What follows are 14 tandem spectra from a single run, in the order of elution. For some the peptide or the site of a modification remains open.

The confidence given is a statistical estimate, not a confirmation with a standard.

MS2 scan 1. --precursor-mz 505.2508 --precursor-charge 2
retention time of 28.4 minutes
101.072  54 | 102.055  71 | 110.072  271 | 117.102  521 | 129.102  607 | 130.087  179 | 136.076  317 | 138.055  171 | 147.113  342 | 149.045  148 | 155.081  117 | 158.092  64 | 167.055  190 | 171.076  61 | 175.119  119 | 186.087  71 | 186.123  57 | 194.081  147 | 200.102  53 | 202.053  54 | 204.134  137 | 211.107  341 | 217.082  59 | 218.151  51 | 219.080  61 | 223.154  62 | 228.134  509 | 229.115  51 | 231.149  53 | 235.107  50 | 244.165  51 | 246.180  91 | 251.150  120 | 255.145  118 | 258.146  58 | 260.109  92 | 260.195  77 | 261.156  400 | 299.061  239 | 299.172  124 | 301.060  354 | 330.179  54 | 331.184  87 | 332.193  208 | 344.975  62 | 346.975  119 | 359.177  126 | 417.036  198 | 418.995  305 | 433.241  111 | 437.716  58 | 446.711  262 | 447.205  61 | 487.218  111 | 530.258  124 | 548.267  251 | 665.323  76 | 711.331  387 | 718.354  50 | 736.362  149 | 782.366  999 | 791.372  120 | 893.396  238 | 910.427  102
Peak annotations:
| m/z | ion |
|---|---|
| 147.11 | y1 +K |
| 204.13 | y2 +G |
| 261.16 | y3 +G |
| 332.19 | y4 +A |
| 433.24 | y5 +T |
| 548.27 | y6 +S[Formyl] |
| 711.33 | y7 +Y |
| 782.37 | y8 +A |
| 910.43 | y9 +Q |
| 228.13 | b2 +VQ |
| 299.17 | b3 +A |
| 129.10 | y1-H2O |
| 130.09 | y1-NH3 |
| 186.12 | y2-H2O |
| 530.26 | y6-H2O |
| 893.40 | y9-NH3 |
| 446.71 | y9-H2O++ |
| 447.21 | y9-NH3++ |
| 211.11 | b2-NH3 |
| 186.09 | internal AGG |
| 200.10 | internal QA |
| 217.08 | internal S[Formyl]T |
| 235.11 | internal AY |
| 101.07 | Q immonium |
| 136.08 | Y immonium |
Best hit: VQAYS[Formyl]TAGGK
Estimated probability: 0.85
PTMs: formylation on S5; Calculated mass: 1008.4876 Da; Matched intensity: 55%; Backbone bonds with an ion: 9 of 9; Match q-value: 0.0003; Organism: Mus musculus; Order taken from the database: none

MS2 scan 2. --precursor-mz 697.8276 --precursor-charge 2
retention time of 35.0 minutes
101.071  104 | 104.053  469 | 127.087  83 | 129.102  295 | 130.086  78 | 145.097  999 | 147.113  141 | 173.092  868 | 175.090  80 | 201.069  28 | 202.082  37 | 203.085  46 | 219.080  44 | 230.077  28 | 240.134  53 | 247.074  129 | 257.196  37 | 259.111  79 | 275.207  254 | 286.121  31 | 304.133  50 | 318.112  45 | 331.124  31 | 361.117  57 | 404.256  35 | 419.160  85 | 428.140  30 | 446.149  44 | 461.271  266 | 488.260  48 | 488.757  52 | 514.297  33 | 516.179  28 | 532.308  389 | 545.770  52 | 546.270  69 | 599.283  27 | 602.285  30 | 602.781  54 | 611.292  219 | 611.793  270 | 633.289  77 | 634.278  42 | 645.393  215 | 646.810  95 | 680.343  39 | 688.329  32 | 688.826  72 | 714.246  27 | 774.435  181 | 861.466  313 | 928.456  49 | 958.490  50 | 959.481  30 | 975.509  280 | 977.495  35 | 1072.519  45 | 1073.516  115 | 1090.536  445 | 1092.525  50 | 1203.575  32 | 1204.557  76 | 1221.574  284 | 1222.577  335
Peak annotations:
| m/z | ion |
|---|---|
| 147.11 | y1 +K |
| 275.21 | y2 +K |
| 461.27 | y4 +GE |
| 532.31 | y5 +A |
| 645.39 | y6 +I |
| 774.44 | y7 +E |
| 861.47 | y8 +S |
| 975.51 | y9 +N |
| 488.26 | y9++ |
| 1090.54 | y10 +D |
| 545.77 | y10++ |
| 1221.57 | y11 +M |
| 611.29 | y11++ |
| 646.81 | y12++ +A |
| 173.09 | b2 +TA |
| 304.13 | b3 +M |
| 419.16 | b4 +D |
| 129.10 | y1-H2O |
| 130.09 | y1-NH3 |
| 257.20 | y2-H2O |
| 514.30 | y5-H2O |
| 958.49 | y9-NH3 |
| 1072.52 | y10-H2O |
| 1073.52 | y10-NH3 |
| 1203.58 | y11-H2O |
| 1204.56 | y11-NH3 |
| 602.29 | y11-H2O++ |
| 602.78 | y11-NH3++ |
| 286.12 | b3-H2O |
| 516.18 | b5-NH3 |
| 145.10 | a2 |
| 688.33 | parent-H2O++ |
| 688.83 | parent-NH3++ |
| 175.09 | internal AM-CO |
| 202.08 | internal NS |
| 203.09 | internal AM |
| 219.08 | internal MD-CO |
| 230.08 | internal DN |
| 247.07 | internal MD |
| 318.11 | internal AMD |
| 331.12 | internal NSE |
| 361.12 | internal MDN |
| 446.15 | internal DNSE |
| 104.05 | M immonium |
| 488.76 | y9++ isotope |
| 546.27 | y10++ isotope |
| 611.79 | y11++ isotope |
| 1222.58 | y11 isotope |
Best hit: TAMDNSEIAGEKK with an M+1 precursor
Estimated probability: 0.90
PTMs: none; Calculated mass: 1392.6555 Da; Matched intensity: 91%; Backbone bonds with an ion: 11 of 12; Organism: Mus musculus; Order taken from the database: G10-E11

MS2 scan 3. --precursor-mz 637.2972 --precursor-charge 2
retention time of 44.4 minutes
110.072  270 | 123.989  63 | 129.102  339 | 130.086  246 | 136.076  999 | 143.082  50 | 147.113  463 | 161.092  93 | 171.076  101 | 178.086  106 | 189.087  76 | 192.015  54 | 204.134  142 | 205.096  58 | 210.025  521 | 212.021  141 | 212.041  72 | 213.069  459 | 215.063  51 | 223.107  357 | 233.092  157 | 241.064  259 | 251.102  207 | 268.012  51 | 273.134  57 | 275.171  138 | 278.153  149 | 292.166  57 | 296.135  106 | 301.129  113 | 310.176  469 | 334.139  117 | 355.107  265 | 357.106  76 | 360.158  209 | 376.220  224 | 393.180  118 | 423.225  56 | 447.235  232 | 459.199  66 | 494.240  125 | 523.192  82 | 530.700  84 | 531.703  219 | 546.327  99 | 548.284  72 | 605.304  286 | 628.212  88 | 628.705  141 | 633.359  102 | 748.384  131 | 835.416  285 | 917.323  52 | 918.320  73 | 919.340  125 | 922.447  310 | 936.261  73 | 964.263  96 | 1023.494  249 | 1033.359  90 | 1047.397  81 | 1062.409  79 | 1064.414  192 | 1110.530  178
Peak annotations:
| m/z | ion |
|---|---|
| 147.11 | y1 +K |
| 204.13 | y2 +G |
| 275.17 | y3 +A |
| 376.22 | y4 +T |
| 546.33 | y6 +GL |
| 633.36 | y7 +S |
| 748.38 | y8 +S[Formyl] |
| 835.42 | y9 +S |
| 922.45 | y10 +S |
| 1023.49 | y11 +T |
| 1110.53 | y12 +S |
| 251.10 | b2 +YS |
| 129.10 | y1-H2O |
| 130.09 | y1-NH3 |
| 233.09 | b2-H2O |
| 334.14 | b3-H2O |
| 223.11 | a2 |
| 136.08 | Y immonium |
Best hit: YSTSSS[Formyl]SGLTAGK
Estimated probability: 0.85
PTMs: formylation on S6; Calculated mass: 1272.5834 Da; Matched intensity: 43%; Backbone bonds with an ion: 11 of 12; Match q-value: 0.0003; Organism: Mus musculus; Order taken from the database: G8-L9

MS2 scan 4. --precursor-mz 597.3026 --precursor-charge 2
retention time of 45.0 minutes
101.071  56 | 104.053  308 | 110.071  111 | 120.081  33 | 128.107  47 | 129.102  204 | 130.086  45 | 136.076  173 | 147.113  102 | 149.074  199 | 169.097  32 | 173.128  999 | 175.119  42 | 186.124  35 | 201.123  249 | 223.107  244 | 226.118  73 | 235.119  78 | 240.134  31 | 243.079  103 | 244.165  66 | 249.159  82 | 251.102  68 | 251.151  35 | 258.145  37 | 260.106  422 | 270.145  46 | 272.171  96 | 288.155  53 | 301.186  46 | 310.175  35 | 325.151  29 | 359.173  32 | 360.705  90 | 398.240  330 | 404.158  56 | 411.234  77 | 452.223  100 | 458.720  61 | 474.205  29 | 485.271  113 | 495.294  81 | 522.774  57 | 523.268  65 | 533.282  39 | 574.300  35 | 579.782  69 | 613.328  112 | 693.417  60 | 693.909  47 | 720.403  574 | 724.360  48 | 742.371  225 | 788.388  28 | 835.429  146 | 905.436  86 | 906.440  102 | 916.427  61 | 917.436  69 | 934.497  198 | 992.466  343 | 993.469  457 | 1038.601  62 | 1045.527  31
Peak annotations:
| m/z | ion |
|---|---|
| 147.11 | y1 +K |
| 310.18 | y2 +Y |
| 495.29 | y3 +K[Carbamidomethyl] |
| 720.40 | y5 +PQ |
| 360.71 | y5++ |
| 835.43 | y6 +D |
| 934.50 | y7 +V |
| 260.11 | b2 +MQ |
| 359.17 | b3 +V |
| 474.21 | b4 +D |
| 129.10 | y1-H2O |
| 130.09 | y1-NH3 |
| 1045.53 | y8-NH3 |
| 522.77 | y8-H2O++ |
| 523.27 | y8-NH3++ |
| 243.08 | b2-NH3 |
| 411.23 | internal PQK[Carbamidomethyl] |
| 574.30 | internal PQK[Carbamidomethyl]Y |
| 101.07 | Q immonium |
| 104.05 | M immonium |
| 136.08 | Y immonium |
Best hit: MQVDPQK[Carbamidomethyl]YK
Estimated probability: 0.90
PTMs: carbamidomethylation on K7; Calculated mass: 1192.5910 Da; Matched intensity: 36%; Backbone bonds with an ion: 6 of 8; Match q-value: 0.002; Organism: Mus musculus; Order taken from the database: M1-Q2, P5-Q6

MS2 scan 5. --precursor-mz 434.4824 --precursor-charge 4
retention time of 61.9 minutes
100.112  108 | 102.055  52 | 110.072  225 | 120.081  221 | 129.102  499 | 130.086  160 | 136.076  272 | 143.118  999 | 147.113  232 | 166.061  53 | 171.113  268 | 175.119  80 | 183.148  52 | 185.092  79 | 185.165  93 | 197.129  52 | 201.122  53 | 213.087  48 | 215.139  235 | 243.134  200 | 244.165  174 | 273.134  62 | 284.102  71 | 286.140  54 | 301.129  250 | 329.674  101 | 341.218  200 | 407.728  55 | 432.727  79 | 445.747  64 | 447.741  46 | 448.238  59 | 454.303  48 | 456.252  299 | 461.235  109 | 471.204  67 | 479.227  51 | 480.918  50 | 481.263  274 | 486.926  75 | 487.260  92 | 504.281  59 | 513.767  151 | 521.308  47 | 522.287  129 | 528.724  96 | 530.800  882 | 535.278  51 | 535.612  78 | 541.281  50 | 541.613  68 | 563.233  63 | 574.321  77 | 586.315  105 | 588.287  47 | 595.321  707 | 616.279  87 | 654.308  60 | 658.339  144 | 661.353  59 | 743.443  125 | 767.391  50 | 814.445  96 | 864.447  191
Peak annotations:
| m/z | ion |
|---|---|
| 147.11 | y1 +K |
| 654.31 | y5 |
| 767.39 | y6 +L |
| 864.45 | y7 +P |
| 432.73 | y7++ |
| 661.35 | y11++ |
| 486.93 | y12+++ +H |
| 541.28 | y13+++ +Y |
| 129.10 | y1-H2O |
| 130.09 | y1-NH3 |
| 102.06 | E immonium |
| 110.07 | H immonium |
| 136.08 | Y immonium |
| 487.26 | y12+++ isotope |
| 541.61 | y13+++ isotope |
Best hit: IYHTS[Formyl]IKPLEQSYK
Estimated probability: 0.20
Lower-ranked matches: IYHT[Formyl]SIKPLEQSYK (prob. 0.10)
The fragments leave the site open.

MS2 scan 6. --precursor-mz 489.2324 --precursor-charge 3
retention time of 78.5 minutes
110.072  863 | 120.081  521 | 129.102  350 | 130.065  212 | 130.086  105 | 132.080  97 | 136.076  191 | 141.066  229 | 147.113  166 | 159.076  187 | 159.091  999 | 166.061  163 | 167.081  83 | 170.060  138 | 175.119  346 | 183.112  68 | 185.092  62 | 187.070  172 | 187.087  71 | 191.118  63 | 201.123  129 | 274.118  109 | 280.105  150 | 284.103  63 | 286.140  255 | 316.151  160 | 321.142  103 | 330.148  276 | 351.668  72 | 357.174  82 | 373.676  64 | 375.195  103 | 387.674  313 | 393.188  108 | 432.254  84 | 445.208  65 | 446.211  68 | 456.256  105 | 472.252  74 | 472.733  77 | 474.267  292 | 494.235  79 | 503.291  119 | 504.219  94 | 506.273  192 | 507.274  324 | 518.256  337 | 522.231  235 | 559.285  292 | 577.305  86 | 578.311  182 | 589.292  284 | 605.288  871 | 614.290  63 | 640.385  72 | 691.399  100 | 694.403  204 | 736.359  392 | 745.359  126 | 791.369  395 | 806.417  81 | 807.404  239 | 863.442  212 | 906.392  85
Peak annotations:
| m/z | ion |
|---|---|
| 175.12 | y1 +R |
| 375.20 | y3 +AE |
| 474.27 | y4 +V |
| 589.29 | y5 +D |
| 736.36 | y6 +F |
| 807.40 | y7 +A |
| 472.73 | y8++ +H |
| 166.06 | b1 +[Formyl]-H |
| 280.11 | b2 +N |
| 393.19 | b3 +L |
| 522.23 | b4 +E |
| 330.15 | b5++ +H |
| 456.26 | y4-H2O |
| 504.22 | b4-H2O |
| 321.14 | b5-H2O++ |
| 494.24 | a4 |
| 286.14 | internal DVA |
| 110.07 | H immonium |
| 120.08 | F immonium |
Best hit: [Formyl]-HNLEHAFDVAER
Estimated probability: 0.85
PTMs: formylation on the N-terminus; Calculated mass: 1464.6746 Da; Matched intensity: 36%; Backbone bonds with an ion: 10 of 11; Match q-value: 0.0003; Organism: Mus musculus; Order taken from the database: A10-E11

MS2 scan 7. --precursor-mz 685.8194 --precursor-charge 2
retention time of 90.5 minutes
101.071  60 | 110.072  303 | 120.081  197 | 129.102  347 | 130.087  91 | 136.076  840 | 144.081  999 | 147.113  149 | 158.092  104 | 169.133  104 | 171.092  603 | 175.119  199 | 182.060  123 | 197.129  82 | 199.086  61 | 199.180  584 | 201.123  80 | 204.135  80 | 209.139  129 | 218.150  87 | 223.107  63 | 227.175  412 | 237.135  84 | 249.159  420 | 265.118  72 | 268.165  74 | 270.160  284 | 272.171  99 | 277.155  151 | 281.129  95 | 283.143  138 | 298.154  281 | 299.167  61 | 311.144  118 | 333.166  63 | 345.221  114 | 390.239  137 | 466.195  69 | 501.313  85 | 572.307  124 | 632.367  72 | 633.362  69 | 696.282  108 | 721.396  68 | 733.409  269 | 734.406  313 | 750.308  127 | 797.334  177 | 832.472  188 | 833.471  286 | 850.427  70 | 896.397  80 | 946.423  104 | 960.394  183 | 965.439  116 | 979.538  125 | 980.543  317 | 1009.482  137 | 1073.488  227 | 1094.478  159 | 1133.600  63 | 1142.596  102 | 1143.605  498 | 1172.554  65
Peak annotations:
| m/z | ion |
|---|---|
| 147.11 | y1 +K |
| 218.15 | y2 +A |
| 850.43 | y7 |
| 965.44 | y8 +D |
| 1094.48 | y9 +E |
| 277.16 | b2 +IY |
| 129.10 | y1-H2O |
| 130.09 | y1-NH3 |
| 201.12 | y2-NH3 |
| 249.16 | a2 |
| 136.08 | Y immonium |
Best hit: IYEDC[Carbamidomethyl]MDLIAK
Estimated probability: 0.80

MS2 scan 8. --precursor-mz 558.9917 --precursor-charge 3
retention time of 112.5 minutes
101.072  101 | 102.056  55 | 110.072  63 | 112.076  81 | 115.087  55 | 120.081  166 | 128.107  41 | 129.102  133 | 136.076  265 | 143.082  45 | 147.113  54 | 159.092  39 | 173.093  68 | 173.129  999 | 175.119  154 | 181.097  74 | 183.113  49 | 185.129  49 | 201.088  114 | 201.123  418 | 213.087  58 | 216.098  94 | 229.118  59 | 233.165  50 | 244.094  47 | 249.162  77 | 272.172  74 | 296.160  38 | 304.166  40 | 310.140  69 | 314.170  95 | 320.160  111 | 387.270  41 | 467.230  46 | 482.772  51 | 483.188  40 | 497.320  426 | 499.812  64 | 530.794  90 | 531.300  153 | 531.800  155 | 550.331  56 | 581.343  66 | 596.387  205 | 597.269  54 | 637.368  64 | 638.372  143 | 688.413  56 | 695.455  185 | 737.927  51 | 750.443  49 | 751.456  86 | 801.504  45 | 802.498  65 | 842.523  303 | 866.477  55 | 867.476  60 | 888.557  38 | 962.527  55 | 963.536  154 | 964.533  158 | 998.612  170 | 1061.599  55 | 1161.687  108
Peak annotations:
| m/z | ion |
|---|---|
| 175.12 | y1 +R |
| 272.17 | y2 +P |
| 497.32 | y4 +PK |
| 249.16 | y4++ |
| 596.39 | y5 +V |
| 695.46 | y6 +V |
| 842.52 | y7 +F |
| 998.61 | y8 +K[Formyl] |
| 499.81 | y8++ |
| 1161.69 | y9 +Y |
| 581.34 | y9++ |
| 737.93 | y12++ +EAL |
| 201.12 | b2 +TV |
| 183.11 | b2-H2O |
| 173.13 | a2 |
| 173.09 | internal EA-CO |
| 185.13 | internal AL |
| 201.09 | internal EA |
| 229.12 | internal VE |
| 296.16 | internal EAL-H2O |
| 304.17 | internal K[Formyl]F |
| 314.17 | internal EAL |
| 320.16 | internal YK[Formyl] |
| 467.23 | internal YK[Formyl]F |
| 102.06 | E immonium |
| 120.08 | F immonium |
| 136.08 | Y immonium |
Best hit: TVEALYK[Formyl]FVVPKPR
Estimated probability: 0.90
PTMs: formylation on K7; Calculated mass: 1673.9505 Da; Matched intensity: 62%; Backbone bonds with an ion: 9 of 13; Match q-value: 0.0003; Organism: Mus musculus; Order taken from the database: T1-V2, E3-L5, P11-K12

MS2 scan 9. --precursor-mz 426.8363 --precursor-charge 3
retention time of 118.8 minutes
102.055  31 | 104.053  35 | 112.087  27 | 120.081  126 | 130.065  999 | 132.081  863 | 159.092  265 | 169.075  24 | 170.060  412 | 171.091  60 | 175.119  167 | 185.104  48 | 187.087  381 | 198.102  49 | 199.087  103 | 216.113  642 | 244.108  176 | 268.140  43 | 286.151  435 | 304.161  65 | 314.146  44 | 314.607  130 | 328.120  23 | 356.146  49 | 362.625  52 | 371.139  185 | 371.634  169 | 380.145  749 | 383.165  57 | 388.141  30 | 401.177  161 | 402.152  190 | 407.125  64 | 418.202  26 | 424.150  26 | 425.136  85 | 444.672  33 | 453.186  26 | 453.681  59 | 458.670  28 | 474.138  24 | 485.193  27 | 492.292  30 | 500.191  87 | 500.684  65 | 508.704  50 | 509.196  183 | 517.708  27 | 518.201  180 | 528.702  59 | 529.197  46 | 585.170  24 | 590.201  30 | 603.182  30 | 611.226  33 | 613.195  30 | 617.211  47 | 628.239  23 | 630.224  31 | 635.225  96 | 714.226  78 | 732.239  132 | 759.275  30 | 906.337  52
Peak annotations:
| m/z | ion |
|---|---|
| 175.12 | y1 +R |
| 328.12 | y2 +E[Cation:Al] |
| 628.24 | y4 +WN |
| 759.28 | y5 +M |
| 380.15 | y5++ |
| 906.34 | y6 +F |
| 453.68 | y6++ |
| 518.20 | y7++ +E |
| 244.11 | b2 +GW |
| 424.15 | y3-H2O |
| 425.14 | y3-NH3 |
| 371.14 | y5-H2O++ |
| 371.63 | y5-NH3++ |
| 444.67 | y6-H2O++ |
| 509.20 | y7-H2O++ |
| 216.11 | a2 |
| 585.17 | internal MWNE[Cation:Al] |
| 102.06 | E immonium |
| 104.05 | M immonium |
| 112.09 | R-NH3 immonium |
| 120.08 | F immonium |
| 159.09 | W immonium |
Best hit: GWEFMWNER + an aluminium ion in place of three protons (+23.958 Da) (site open)
Estimated probability: 0.90

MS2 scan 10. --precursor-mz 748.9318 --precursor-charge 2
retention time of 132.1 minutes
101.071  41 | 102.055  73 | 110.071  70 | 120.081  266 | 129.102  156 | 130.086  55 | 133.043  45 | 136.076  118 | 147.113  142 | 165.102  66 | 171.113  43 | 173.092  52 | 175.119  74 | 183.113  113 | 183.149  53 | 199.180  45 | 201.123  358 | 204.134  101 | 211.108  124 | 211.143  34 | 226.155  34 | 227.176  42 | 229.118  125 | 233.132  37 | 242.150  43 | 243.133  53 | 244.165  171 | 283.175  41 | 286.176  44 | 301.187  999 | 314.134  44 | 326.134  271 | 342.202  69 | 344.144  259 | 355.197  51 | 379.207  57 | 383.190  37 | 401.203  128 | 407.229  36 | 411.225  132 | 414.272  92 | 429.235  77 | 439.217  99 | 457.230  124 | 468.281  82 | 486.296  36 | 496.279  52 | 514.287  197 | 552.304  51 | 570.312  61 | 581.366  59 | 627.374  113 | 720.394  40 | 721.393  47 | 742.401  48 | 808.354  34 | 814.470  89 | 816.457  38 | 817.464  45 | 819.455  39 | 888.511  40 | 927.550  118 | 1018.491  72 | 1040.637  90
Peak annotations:
| m/z | ion |
|---|---|
| 147.11 | y1 +K |
| 204.13 | y2 +G |
| 301.19 | y3 +P |
| 414.27 | y4 +I |
| 814.47 | y8 |
| 927.55 | y9 +I |
| 1040.64 | y10 +L |
| 229.12 | b2 +EV |
| 344.14 | b3 +D |
| 457.23 | b4 +I |
| 570.31 | b5 +L |
| 129.10 | y1-H2O |
| 130.09 | y1-NH3 |
| 283.18 | y3-H2O |
| 581.37 | y6-NH3 |
| 211.11 | b2-H2O |
| 326.13 | b3-H2O |
| 439.22 | b4-H2O |
| 552.30 | b5-H2O |
| 102.06 | a1 |
| 201.12 | a2 |
| 429.24 | a4 |
| 173.09 | internal TA |
| 183.15 | internal IP-CO |
| 199.18 | internal IL-CO |
| 211.14 | internal IP |
| 227.18 | internal IL |
| 286.18 | internal TAL |
| 342.20 | internal DIL |
| 401.20 | internal IS[Formyl]TA |
Best hit: EVDILIS[Formyl]TALIPGK
Estimated probability: 0.55
Lower-ranked matches: EVDILIST[Formyl]ALIPGK (prob. 0.30)
The fragments leave the site open.
Organism: Mus musculus

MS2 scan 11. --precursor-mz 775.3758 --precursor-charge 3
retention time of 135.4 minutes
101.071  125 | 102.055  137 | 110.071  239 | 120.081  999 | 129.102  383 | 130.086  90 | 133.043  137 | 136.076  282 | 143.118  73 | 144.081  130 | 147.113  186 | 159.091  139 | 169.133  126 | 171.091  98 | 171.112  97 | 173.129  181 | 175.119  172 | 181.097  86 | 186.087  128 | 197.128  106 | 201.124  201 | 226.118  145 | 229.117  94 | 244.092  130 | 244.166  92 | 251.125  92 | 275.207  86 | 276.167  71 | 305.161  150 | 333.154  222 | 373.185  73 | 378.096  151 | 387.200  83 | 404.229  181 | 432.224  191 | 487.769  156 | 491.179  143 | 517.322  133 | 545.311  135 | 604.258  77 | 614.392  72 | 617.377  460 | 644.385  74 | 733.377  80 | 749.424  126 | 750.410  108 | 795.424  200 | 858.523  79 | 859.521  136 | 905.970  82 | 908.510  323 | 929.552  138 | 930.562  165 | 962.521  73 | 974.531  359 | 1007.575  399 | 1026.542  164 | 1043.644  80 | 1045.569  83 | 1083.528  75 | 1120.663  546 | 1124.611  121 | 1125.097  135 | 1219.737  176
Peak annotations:
| m/z | ion |
|---|---|
| 147.11 | y1 +K |
| 749.42 | y6 |
| 974.53 | y8 +PQ |
| 487.77 | y8++ |
| 1045.57 | y9 +A |
| 378.10 | b3 +DM[Oxidation]D |
| 491.18 | b4 +L |
| 604.26 | b5 +I |
| 129.10 | y1-H2O |
| 130.09 | y1-NH3 |
| 373.19 | internal PQF |
| 387.20 | internal AFAP |
| 101.07 | Q immonium |
| 102.06 | E immonium |
| 120.08 | F immonium |
Best hit: DM[Oxidation]DLIDVNEAFAPQFLS[Formyl]VQK
Estimated probability: 0.35

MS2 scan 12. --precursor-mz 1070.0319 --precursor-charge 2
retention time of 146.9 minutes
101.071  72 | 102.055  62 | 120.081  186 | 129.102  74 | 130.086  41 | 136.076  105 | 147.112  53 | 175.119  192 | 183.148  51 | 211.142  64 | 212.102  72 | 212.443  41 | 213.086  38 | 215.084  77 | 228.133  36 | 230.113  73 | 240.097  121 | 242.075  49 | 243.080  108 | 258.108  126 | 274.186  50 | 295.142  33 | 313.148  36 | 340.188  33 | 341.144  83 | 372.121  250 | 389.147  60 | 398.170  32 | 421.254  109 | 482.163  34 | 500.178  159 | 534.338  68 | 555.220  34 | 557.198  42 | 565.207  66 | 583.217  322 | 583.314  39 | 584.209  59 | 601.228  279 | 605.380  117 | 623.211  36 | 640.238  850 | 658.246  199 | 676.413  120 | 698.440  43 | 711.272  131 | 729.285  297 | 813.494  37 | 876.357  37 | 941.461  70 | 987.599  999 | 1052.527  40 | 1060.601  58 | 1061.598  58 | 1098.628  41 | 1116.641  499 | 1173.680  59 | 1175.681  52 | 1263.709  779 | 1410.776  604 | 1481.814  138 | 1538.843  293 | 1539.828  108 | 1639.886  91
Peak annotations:
| m/z | ion |
|---|---|
| 175.12 | y1 +R |
| 274.19 | y2 +V |
| 421.25 | y3 +F |
| 534.34 | y4 +L |
| 605.38 | y5 +A |
| 676.41 | y6 +A |
| 987.60 | y9 +PTL |
| 1116.64 | y10 +E |
| 1263.71 | y11 +F |
| 1410.78 | y12 +F |
| 1481.81 | y13 +A |
| 1538.84 | y14 +G |
| 1639.89 | y15 +T |
| 243.08 | b2 +C[Pyro-carbamidomethyl]V |
| 372.12 | b3 +E |
| 500.18 | b4 +Q |
| 601.23 | b5 +T |
| 658.25 | b6 +G |
| 729.29 | b7 +A |
| 876.36 | b8 +F |
| 1098.63 | y10-H2O |
| 482.16 | b4-H2O |
| 583.22 | b5-H2O |
| 584.21 | b5-NH3 |
| 640.24 | b6-H2O |
| 711.27 | b7-H2O |
| 215.08 | a2 |
| 212.10 | internal QT-H2O |
| 230.11 | internal QT |
| 240.10 | internal EQ-H2O |
| 258.11 | internal EQ |
| 295.14 | internal FF |
| 101.07 | Q immonium |
| 102.06 | E immonium |
| 120.08 | F immonium |
Best hit: C[Pyro-carbamidomethyl]VEQTGAFFEPTLAALFVR
Estimated probability: 0.75

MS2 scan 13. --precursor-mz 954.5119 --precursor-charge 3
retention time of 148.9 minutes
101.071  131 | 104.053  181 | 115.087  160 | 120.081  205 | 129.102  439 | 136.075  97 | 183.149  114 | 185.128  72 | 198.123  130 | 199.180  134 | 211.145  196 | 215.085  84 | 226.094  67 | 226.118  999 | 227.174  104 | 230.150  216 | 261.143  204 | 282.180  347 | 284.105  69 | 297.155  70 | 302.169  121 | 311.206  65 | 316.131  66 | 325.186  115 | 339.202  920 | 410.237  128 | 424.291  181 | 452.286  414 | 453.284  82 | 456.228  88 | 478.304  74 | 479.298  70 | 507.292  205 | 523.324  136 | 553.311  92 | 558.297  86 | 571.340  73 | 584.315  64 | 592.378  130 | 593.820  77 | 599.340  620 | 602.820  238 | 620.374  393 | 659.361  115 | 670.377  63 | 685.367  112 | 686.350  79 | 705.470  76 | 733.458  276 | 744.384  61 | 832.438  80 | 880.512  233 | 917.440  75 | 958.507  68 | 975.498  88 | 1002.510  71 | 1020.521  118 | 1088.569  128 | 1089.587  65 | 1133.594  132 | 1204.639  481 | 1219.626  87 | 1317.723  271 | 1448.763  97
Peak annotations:
| m/z | ion |
|---|---|
| 261.14 | y2 +IT[Formyl] |
| 599.34 | y5 +PQL |
| 670.38 | y6 +A |
| 880.51 | y8 +PL |
| 230.15 | b2 +TK |
| 685.37 | b6 |
| 832.44 | b7 +F |
| 1020.52 | b9 +ST |
| 1133.59 | b10 +L |
| 1204.64 | b11 +A |
| 602.82 | b11++ |
| 1317.72 | b12 +I |
| 659.36 | b12++ |
| 1448.76 | b13 +M |
| 1002.51 | b9-H2O |
| 558.30 | b10-H2O++ |
| 593.82 | b11-H2O++ |
| 282.18 | internal PLA |
| 297.16 | internal APQ |
| 302.17 | internal STL |
| 325.19 | internal PNL |
| 339.20 | internal PQL |
| 410.24 | internal LAPQ |
| 452.29 | internal PQLI |
| 453.28 | internal KPNL |
| 456.23 | internal PNLM |
| 507.29 | internal PLAPQ |
| 620.37 | internal PLAPQL |
| 101.07 | Q immonium |
| 104.05 | M immonium |
| 120.08 | F immonium |
Best hit: TKPNLMFSTLAIMSTMTLPLAPQLIT[Formyl]
Estimated probability: 0.40

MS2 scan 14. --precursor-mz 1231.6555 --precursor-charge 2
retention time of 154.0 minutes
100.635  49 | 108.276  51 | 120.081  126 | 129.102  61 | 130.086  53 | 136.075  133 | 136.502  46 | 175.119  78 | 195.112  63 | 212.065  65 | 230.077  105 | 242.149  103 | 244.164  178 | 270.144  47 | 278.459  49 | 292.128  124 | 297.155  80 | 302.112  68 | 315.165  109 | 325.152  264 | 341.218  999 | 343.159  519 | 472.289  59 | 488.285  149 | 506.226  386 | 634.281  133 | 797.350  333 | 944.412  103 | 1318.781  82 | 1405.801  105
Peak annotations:
| m/z | ion |
|---|---|
| 244.16 | y2 +PK |
| 341.22 | y3 +P |
| 488.29 | y4 +F |
| 1318.78 | y11 |
| 1405.80 | y12 +S |
| 230.08 | b2 +[Formyl]-NS |
| 343.16 | b3 +L |
| 506.23 | b4 +Y |
| 634.28 | b5 +Q |
| 797.35 | b6 +Y |
| 944.41 | b7 +F |
| 129.10 | y1-H2O |
| 130.09 | y1-NH3 |
| 212.07 | b2-H2O |
| 325.15 | b3-H2O |
| 315.17 | a3 |
| 195.11 | internal PP |
| 242.15 | internal LQ |
| 292.13 | internal YQ |
| 120.08 | F immonium |
| 136.08 | Y immonium |
Best hit: [Formyl]-NSLYQYFLSYLQSLLLFPPK
Estimated probability: 0.90
PTMs: formylation on the N-terminus; Calculated mass: 2461.2933 Da; Matched intensity: 89%; Backbone bonds with an ion: 11 of 19; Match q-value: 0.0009; Organism: Mus musculus; Order taken from the database: N1-S2, Y10-L16, P19-K20

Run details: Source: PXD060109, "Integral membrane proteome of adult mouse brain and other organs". Material from Mus musculus was analysed. Sample conditions: genotype: wild type; material: heart; extract: integral membrane fraction (carbonate-extracted); time: adult. The sample was digested using trypsin.